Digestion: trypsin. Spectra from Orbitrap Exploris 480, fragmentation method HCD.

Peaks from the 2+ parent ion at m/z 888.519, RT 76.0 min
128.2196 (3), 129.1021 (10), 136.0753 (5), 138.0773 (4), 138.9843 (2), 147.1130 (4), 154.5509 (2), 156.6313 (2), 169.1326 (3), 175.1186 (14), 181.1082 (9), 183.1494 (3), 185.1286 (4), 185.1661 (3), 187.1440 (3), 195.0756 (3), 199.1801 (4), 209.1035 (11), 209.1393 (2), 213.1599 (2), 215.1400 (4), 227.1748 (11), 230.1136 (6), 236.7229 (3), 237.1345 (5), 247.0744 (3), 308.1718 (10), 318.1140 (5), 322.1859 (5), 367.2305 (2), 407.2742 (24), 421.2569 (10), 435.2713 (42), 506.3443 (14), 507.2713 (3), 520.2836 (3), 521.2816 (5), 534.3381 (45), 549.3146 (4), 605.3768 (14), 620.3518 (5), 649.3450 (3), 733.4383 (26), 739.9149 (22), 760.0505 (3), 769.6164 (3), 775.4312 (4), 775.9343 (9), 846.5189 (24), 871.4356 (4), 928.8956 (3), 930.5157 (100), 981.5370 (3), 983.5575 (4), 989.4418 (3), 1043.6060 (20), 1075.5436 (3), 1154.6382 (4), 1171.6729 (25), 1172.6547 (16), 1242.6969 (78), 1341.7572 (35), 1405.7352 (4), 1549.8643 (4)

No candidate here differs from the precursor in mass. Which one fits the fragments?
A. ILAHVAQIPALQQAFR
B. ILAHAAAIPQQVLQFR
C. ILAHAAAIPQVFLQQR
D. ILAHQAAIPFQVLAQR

(A)
Compare the matched b and y ions: 18 for A, 8 for B, 7 for C and 7 for D.

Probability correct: 99%
Matched peaks: 175.1186 = y1, 181.1082 = internal AH-28, 185.1286 = internal LA, 199.1801 = a2, 209.1035 = internal AH, 209.1393 = internal HV-28, 227.1748 = b2, 237.1345 = internal HV, 308.1718 = internal AHV, 322.1859 = y2, 407.2742 = a4, 421.2569 = internal LAHV, 435.2713 = b4, 506.3443 = a5, 521.2816 = y4, 534.3381 = b5, 605.3768 = b6, 649.3450 = y5, 733.4383 = b7, 739.9149 = y13^2, 775.4312 = y14^2, 846.5189 = b8, 930.5157 = y8, 1043.6060 = y9, 1154.6382 = y10-17, 1171.6729 = y10, 1242.6969 = y11, 1341.7572 = y12, 1549.8643 = y14